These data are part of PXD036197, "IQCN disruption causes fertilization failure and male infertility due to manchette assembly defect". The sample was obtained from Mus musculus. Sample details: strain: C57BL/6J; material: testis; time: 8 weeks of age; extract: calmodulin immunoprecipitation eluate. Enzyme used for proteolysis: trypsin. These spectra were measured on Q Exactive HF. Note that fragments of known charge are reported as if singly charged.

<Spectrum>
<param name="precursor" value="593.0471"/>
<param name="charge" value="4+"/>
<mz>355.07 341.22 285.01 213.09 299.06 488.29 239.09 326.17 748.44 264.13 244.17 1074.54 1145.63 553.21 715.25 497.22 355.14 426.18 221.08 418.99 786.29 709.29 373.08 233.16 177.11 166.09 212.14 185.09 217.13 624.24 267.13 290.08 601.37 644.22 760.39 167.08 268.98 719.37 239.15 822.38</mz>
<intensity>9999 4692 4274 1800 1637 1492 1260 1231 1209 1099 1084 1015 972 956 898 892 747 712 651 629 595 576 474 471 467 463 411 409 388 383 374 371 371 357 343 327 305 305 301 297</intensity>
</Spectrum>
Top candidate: EC(+57.02)PPC(+57.02)AAPDLLGGPSVFIFPPK
Match confidence: 90%
Calculated monoisotopic mass: 2368.1596 Da | Cleavages seen: 10 of 21 | Observed mass: 2368.159 Da
Fragment ions: y2 = 244.17 | y3 = 341.22 | y4 = 488.29 | y5 = 601.37 | y6 = 748.44 | y11 = 1145.63 | b2 = 290.08 | b5 = 644.22 | b6 = 715.25 | b7 = 786.29 | internal PDL = 326.17 | internal C(+57.02)PP = 355.14 | internal PPC(+57.02)A = 426.18 | internal PPC(+57.02)AA = 497.22